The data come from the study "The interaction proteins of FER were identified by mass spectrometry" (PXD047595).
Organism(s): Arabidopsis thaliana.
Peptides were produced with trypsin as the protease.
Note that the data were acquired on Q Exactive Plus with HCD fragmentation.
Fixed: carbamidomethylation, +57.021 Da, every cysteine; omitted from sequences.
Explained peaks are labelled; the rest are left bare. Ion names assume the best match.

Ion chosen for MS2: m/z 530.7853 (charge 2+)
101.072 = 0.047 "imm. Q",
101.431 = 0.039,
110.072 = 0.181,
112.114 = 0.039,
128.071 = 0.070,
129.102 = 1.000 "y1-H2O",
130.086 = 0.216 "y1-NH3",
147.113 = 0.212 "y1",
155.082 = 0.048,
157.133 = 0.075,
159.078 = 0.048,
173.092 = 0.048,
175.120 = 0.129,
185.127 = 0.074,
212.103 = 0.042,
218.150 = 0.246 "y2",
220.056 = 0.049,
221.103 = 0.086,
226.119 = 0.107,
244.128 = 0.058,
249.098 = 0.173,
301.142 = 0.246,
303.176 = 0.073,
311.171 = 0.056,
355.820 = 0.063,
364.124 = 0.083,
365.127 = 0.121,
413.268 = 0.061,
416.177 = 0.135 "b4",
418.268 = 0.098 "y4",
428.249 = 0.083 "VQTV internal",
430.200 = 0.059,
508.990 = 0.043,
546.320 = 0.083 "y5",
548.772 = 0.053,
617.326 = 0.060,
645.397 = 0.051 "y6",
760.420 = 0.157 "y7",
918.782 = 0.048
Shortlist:
- GDKDVQTVAK (confidence 99%)
Mods: none; Molecular formula: C44H77N13O17; Monoisotopic mass: 1059.5560 Da; Error: +0.0 ppm; Measured neutral mass: 1059.556 Da; Residues the ladder does not order: G1-K3, T7-V8